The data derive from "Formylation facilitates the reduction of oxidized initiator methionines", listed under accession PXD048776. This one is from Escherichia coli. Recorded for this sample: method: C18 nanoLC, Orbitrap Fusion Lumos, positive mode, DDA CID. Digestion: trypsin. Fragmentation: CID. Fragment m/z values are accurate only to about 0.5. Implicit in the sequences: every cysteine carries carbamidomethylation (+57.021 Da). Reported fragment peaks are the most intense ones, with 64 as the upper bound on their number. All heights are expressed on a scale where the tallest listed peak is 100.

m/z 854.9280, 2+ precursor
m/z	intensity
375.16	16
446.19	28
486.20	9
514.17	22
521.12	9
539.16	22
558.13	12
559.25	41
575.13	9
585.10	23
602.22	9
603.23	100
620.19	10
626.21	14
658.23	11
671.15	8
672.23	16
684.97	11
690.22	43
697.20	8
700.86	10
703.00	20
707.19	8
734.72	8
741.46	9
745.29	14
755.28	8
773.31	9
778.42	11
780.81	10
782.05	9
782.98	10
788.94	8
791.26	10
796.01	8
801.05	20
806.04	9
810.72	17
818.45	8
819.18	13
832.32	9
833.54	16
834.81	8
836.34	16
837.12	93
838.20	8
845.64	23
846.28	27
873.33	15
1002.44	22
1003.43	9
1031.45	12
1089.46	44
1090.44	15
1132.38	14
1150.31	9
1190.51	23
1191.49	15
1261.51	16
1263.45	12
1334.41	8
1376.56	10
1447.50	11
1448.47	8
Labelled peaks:
375.16  y3
446.19  y4
559.25  y5
658.23  y6
745.29  y7
873.33  y8
1002.44  y9
1089.46  y10
1190.51  y11
1261.51  y12
1376.56  y13
620.19  b7
707.19  b8
836.34  b9
1150.31  b12
1263.45  b13
1334.41  b14
602.22  b7-H2O
1132.38  b12-H2O
1447.50  b15 or y14
1003.43  y9 isotope
1090.44  y10 isotope
1191.49  y11 isotope
Possible identities:
1. GFGADATSEQSVLALSR	confident
Modifications: none; Monoisotopic mass: 1707.8428 Da; Matched intensity: 35%; Bonds covered: 11 of 16; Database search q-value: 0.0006; Protein match: Sorbitol-6-phosphate 2-dehydrogenase (srlD, P05707); Position in protein: 57-73; Measured neutral mass: 1707.841 Da; Termini: one end was not made by the enzyme; Order not fixed by the main ion series: G1-A4, L15-R17